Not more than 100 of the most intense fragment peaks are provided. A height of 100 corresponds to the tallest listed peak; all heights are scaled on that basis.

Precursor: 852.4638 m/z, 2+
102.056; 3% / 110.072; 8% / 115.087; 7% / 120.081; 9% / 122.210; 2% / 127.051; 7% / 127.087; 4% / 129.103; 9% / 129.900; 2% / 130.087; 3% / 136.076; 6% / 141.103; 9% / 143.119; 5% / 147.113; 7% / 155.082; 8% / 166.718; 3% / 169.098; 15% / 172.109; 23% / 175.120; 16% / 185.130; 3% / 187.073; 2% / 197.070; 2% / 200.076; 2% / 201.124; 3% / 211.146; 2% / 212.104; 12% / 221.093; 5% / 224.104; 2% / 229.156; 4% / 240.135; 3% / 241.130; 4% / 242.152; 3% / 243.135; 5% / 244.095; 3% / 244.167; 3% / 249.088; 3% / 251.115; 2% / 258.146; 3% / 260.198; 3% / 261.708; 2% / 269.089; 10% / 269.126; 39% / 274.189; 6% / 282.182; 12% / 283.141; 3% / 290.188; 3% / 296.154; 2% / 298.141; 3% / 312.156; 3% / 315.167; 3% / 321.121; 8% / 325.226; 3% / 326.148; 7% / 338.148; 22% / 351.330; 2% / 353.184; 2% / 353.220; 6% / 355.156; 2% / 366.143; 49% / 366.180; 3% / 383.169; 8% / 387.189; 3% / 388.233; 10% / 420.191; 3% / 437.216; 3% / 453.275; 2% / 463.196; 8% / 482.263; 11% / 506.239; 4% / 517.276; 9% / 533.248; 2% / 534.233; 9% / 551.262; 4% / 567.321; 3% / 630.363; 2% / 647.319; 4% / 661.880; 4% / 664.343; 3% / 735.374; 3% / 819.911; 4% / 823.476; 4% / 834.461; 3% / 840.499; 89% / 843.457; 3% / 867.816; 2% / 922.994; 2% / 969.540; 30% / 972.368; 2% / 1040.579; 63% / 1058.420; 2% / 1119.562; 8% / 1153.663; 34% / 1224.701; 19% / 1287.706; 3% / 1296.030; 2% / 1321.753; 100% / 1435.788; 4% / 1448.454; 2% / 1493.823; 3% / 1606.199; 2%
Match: GGPGNPALAEPLIQ[+0.9840]NVR
Confidence: 0.95
Formula: C74H122N22O24 | Error: +7.5 ppm | Protein: Carbamoyl-phosphate synthase [ammonia], mitochondrial (CPS1, P31327) | Residues: 263-279 | Protein's organism: Homo sapiens | Precursor neutral mass: 1702.913 Da | Order taken from the database: G1-P3, P11-L12
Peak identities: 102.056 [E immonium], 127.087 [internal GP-CO], 141.103 [internal PA-CO], 155.082 [internal GP], 169.098 [internal PA], 175.120 [y1], 185.130 [internal AL], 211.146 [internal PL], 212.104 [b3], 241.130 [a4], 243.135 [internal IQ[+0.9840]], 244.095 [internal Q[+0.9840]N], 251.115 [b4-H2O], 269.126 [b4], 274.189 [y2], 282.182 [internal PAL], 283.141 [internal NPA], 298.141 [internal AEP], 326.148 [internal GPGN], 353.220 [internal PALA], 366.143 [b5-NH3], 366.180 [internal PGNP], 383.169 [b5], 388.233 [y3], 437.216 [internal PGNPA], 453.275 [internal EPLI], 463.196 [b6-NH3], 482.263 [internal PALAE], 517.276 [y4], 533.248 [b7-H2O], 534.233 [b7-NH3], 551.262 [b7], 630.363 [y5], 647.319 [b8-NH3], 664.343 [b8], 823.476 [y7-NH3], 840.499 [y7], 843.457 [parent-H2O++], 969.540 [y8], 1040.579 [y9], 1153.663 [y10], 1224.701 [y11], 1321.753 [y12], 1435.788 [y13]

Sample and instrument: Sample organism: Homo sapiens. The fragmentation method was HCD.